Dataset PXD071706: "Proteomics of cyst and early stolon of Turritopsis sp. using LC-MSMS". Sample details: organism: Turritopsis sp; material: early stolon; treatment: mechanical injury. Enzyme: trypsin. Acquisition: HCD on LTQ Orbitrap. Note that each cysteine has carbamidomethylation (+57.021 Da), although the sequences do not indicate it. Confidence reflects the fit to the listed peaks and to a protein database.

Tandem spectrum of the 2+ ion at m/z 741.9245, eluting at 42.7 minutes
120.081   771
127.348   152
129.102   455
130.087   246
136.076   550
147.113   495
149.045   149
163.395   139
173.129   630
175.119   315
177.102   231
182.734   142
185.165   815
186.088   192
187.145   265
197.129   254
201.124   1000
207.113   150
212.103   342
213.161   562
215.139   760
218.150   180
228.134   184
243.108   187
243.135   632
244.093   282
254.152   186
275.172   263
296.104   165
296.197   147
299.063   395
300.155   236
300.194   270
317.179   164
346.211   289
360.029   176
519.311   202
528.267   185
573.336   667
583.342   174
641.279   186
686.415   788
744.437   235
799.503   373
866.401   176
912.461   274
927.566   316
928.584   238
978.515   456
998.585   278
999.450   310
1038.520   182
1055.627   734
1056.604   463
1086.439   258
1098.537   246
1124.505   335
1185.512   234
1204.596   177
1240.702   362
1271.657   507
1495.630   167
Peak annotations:
- y1, 147.113
- y2, 218.150
- y3, 275.172
- y4, 346.211
- y7, 573.336
- y8, 686.415
- y9, 799.503
- y10, 927.566
- y11, 998.585
- y12, 1055.627
- y14, 1240.702
- b2, 243.135
- b3, 300.155
- y1-H2O, 129.102
- y1-NH3, 130.087
- y2-NH3, 201.124
- a2, 215.139
- int. GAV, 228.134
- int. GQG, 243.108
Top hit: LEGQGAQILGAVAGAK (firm)
Modifications: none
Molecular formula: C64H111N19O21
Calculated mass: 1481.8202 Da
Precursor mass error: +9.6 ppm
Bonds covered: 12 of 15
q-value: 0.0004
Observed mass: 1481.834 Da
Residues whose order the peaks leave open: L1-E2, G10-V12